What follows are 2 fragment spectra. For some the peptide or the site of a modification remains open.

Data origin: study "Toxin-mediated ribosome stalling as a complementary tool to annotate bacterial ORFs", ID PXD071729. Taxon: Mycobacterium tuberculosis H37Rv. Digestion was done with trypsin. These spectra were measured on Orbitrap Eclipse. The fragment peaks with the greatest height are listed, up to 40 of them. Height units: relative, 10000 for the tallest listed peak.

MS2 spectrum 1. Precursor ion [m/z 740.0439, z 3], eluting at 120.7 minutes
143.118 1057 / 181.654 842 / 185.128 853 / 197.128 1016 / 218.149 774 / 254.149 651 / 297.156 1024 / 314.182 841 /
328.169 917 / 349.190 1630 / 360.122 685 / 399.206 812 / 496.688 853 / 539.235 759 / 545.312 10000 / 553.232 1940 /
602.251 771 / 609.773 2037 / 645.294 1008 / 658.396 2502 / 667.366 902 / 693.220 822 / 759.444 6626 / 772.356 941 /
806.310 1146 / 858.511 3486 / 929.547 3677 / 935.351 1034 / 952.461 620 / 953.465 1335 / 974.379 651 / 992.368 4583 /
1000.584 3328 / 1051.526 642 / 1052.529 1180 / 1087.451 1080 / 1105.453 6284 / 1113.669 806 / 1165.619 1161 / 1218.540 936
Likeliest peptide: M[+15.9949]SDPDMIEGIIAAVTIPVMAK
Confidence in the match: 60%
Could also be: MSDPDM[+15.9949]IEGIIAAVTIPVMAK, probability 35%
Annotated peaks (best match):
545.312	y5
759.444	y7
1105.453	b10
992.368	b9
929.547	y9
858.511	y8
1000.584	y10
658.396	y6
349.190	y3
806.310	b7
1087.451	b10-H2O
935.351	b8
197.128	internal-PV
1218.540	b11
328.169	internal-PVM
185.128	internal-IA
693.220	b6
399.206	internal-PVMA
1113.669	y11
218.149	y2

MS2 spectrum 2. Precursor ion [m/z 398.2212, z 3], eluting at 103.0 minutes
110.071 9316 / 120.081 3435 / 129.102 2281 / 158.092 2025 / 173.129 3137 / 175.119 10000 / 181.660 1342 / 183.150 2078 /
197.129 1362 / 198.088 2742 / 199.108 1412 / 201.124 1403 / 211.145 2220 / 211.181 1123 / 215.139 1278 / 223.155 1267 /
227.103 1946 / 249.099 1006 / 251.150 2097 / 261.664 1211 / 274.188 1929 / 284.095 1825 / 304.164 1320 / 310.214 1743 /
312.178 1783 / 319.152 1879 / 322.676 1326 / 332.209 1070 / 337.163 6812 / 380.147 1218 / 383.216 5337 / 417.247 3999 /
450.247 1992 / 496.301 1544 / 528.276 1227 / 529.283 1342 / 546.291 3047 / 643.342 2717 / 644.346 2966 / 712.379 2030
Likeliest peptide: AQHLVPELER at M+1
Confidence in the match: 90%
Could also be: KHRQYPAHR, probability 5%
Formula: C52H86N16O16
Share of listed intensity explained: 59%
Residues the ladder does not order: A1-H3
Annotated peaks (best match):
175.119	y1
110.071	imm H
337.163	b3
417.247	y3
546.291	y4
644.346	y5 isotope
643.342	y5
251.150	internal-HL
158.092	y1-NH3
450.247	b4
227.103	internal-PE
319.152	b3-H2O
310.214	internal-LVP
199.108	internal-PE-CO
197.129	internal-VP
529.283	y4-H2O isotope
304.164	y2
223.155	internal-HL-CO
528.276	y4-H2O